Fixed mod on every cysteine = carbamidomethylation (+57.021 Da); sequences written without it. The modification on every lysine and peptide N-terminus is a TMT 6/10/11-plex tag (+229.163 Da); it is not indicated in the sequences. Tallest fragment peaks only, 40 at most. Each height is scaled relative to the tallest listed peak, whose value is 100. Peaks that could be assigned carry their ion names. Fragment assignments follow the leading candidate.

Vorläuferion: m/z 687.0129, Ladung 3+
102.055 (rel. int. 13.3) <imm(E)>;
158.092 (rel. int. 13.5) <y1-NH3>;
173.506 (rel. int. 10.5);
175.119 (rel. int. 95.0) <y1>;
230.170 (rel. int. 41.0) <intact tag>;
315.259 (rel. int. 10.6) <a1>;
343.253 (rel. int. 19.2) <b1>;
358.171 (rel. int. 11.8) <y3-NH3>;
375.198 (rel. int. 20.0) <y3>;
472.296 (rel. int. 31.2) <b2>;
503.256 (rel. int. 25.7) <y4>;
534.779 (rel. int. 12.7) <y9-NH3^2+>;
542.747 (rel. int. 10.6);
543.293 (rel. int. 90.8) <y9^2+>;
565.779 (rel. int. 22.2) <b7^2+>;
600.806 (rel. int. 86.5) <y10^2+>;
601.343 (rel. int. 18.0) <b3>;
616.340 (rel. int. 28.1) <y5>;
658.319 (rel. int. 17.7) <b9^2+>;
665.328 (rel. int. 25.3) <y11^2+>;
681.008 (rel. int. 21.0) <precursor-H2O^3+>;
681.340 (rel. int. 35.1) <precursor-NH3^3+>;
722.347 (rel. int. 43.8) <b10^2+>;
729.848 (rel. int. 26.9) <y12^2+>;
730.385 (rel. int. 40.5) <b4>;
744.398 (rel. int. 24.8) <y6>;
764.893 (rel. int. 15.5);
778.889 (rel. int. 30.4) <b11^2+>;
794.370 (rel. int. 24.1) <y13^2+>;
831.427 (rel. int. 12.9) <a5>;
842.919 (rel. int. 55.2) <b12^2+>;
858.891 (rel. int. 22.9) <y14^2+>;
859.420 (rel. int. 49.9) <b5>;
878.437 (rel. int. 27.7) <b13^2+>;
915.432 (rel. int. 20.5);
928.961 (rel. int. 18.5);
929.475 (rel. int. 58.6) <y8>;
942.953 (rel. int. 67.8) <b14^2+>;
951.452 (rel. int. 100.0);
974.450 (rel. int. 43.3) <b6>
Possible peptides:
1) LEEEEDRGQQLQAER | 99%
Modified residues: only the fixed ones | Elemental formula: C81[13C]4H140N25[15N]O33 | Protein's organism: Homo sapiens | Observed mass: 2058.017 Da | Order not fixed by the main ion series: G8-Q9

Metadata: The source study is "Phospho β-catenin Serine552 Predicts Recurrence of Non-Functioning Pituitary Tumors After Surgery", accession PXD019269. Taxonomy: Homo sapiens. Enzyme used for proteolysis: trypsin. The instrument in this experiment was LTQ Orbitrap; ions were fragmented by HCD.